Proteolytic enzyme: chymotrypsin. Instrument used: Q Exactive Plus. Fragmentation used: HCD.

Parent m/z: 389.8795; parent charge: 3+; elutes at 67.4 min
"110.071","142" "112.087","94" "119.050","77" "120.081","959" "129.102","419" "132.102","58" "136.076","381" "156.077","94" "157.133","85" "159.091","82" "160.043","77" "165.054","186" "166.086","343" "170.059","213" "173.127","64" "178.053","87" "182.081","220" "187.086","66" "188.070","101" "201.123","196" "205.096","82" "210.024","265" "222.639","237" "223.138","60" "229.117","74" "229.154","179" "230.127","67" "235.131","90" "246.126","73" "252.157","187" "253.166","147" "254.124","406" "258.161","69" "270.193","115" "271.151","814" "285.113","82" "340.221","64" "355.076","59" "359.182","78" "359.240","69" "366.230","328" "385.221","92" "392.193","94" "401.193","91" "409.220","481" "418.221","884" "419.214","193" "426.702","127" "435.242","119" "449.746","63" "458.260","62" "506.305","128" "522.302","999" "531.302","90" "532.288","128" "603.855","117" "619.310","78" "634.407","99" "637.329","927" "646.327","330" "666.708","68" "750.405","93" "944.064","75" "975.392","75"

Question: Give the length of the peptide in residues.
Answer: It contains 9 residues.

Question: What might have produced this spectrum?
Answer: NRFIDIRAY 99%

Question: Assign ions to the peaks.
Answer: 182.081 = y1 +Y, 409.220 = y3 +RA, 522.302 = y4 +I, 637.329 = y5 +D, 750.405 = y6 +I, 271.151 = b2 +NR, 418.221 = b3 +F, 531.302 = b4 +I, 646.327 = b5 +D, 458.260 = b7²⁺ +IR, 392.193 = y3-NH3, 254.124 = b2-NH3, 401.193 = b3-NH3, 449.746 = b7-NH3²⁺, 201.123 = internal-ID-CO, 229.117 = internal-ID, 270.193 = internal-IR, 385.221 = internal-DIR, 532.288 = internal-RFID, 112.087 = immonium R-NH3, 120.081 = immonium F, 136.076 = immonium Y

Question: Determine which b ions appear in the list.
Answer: b2, b3, b4, b5 and b7.

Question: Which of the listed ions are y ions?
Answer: y1, y3, y4, y5 and y6.